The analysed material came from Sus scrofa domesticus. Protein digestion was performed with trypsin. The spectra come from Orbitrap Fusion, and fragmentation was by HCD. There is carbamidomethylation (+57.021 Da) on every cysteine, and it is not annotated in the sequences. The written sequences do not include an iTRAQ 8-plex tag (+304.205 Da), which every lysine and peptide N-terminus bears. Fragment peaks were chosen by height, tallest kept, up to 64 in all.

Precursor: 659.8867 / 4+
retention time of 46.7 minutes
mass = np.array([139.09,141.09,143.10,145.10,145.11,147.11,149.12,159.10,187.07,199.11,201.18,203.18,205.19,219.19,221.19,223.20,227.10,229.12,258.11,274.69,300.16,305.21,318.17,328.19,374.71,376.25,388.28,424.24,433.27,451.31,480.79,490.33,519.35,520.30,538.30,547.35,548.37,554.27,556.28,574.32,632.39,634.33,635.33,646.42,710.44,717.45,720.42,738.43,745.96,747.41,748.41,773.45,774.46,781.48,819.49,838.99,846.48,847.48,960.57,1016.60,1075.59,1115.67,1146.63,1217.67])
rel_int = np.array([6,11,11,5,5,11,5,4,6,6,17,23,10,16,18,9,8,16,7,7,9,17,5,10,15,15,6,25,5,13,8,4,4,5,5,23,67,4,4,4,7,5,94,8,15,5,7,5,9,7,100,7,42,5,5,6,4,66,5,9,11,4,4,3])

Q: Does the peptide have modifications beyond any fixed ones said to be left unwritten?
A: No modifications to list.

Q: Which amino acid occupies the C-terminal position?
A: It is lysine (K).

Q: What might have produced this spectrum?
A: AGSDLVLDAAVGGKPEPK
Estimated confidence: 99%

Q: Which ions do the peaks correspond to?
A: {"187.07": "internal DA", "199.11": "internal PE-CO", "227.10": "internal PE", "229.12": "internal DL", "258.11": "internal DAA", "274.69": "y2(2+)", "300.16": "internal LDA", "328.19": "internal DLV", "376.25": "b1", "433.27": "b2", "451.31": "y1", "490.33": "internal GK", "520.30": "b3", "547.35": "internal GGK", "548.37": "y2", "632.39": "y6(2+)", "635.33": "b4", "646.42": "internal VGGK", "710.44": "y8(2+)", "720.42": "a5", "745.96": "y9(2+)", "748.41": "b5", "774.46": "y4", "781.48": "y10(2+)", "819.49": "a6", "838.99": "y11(2+)", "847.48": "b6", "960.57": "b7", "1075.59": "b8", "1146.63": "b9", "1217.67": "b10"}

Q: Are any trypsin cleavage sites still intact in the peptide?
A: None present.

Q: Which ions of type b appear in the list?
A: b1, b2, b3, b4, b5, b6, b7, b8, b9 and b10.